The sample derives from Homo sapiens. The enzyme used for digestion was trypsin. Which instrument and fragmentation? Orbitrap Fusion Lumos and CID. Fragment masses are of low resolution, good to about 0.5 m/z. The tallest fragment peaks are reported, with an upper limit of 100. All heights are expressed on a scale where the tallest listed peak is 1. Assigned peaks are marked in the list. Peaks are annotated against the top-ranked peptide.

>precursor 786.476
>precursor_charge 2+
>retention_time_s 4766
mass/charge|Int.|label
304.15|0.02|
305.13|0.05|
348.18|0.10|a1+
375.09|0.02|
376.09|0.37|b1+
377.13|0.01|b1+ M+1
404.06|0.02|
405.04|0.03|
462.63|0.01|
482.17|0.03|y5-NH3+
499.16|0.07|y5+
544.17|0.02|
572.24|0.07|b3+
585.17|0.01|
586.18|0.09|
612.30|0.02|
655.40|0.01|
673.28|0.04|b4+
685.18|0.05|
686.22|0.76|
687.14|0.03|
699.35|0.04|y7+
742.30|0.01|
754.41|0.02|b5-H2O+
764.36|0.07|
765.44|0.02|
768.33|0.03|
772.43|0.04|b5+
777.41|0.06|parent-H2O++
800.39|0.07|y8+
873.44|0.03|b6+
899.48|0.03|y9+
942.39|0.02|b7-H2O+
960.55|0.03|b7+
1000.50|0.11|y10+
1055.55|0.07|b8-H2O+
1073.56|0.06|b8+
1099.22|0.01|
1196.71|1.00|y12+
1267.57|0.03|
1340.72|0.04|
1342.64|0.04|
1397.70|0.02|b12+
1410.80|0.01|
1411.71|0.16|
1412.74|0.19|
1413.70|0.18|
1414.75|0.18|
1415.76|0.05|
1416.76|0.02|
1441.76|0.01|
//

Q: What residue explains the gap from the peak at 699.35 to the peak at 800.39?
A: The gap comes to 101.04. The residue that fits is threonine (T), residue mass 101.05.

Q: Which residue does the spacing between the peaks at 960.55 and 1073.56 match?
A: The difference is 113.01, which corresponds to leucine or isoleucine (L/I), residue mass 113.08.

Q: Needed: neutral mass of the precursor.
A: 1570.937 Da, where the mass equals 2 times (m/z − 1.00728).

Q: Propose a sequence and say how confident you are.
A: [TMTpro]-APVTVTSLPAGVR
Confidence: firm, 99%